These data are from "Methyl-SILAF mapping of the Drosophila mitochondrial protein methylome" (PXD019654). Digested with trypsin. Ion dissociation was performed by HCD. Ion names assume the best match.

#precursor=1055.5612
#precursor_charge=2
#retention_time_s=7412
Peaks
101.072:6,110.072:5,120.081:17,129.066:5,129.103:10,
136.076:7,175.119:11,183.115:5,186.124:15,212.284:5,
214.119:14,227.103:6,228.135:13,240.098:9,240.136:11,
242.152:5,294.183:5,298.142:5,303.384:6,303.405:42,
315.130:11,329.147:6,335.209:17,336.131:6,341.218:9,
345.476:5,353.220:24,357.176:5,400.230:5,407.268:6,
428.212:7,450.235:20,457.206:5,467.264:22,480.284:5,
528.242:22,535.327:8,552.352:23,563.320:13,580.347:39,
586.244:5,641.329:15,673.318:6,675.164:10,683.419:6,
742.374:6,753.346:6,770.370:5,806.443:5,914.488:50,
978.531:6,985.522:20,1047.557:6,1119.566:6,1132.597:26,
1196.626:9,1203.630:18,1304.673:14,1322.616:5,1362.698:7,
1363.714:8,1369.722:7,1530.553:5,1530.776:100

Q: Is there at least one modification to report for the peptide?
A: Yes. Reportable: cyclisation to pyroglutamate on the N-terminus.

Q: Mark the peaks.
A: y1 at 175.12 | y4 at 400.23 | y9 at 914.49 | y10 at 985.52 | y11 at 1132.60 | y12 at 1203.63 | y13 at 1304.67 | y15 at 1530.78 | b2 at 240.14 | b3 at 353.22 | b4 at 467.26 | b5 at 580.35 | b7 at 806.44 | b9 at 978.53 | b11 at 1196.63 | b3-H2O at 335.21 | b4-NH3 at 450.24 | b5-NH3 at 563.32 | a5 at 552.35 | int(AG) at 129.07 | int(PE) at 227.10 | int(LN) at 228.14 | int(LNL) at 341.22 | imm Q at 101.07 | imm F at 120.08

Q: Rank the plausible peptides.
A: [-17.0265]-QKLNLPETAFAPQFAAGPAR - 99%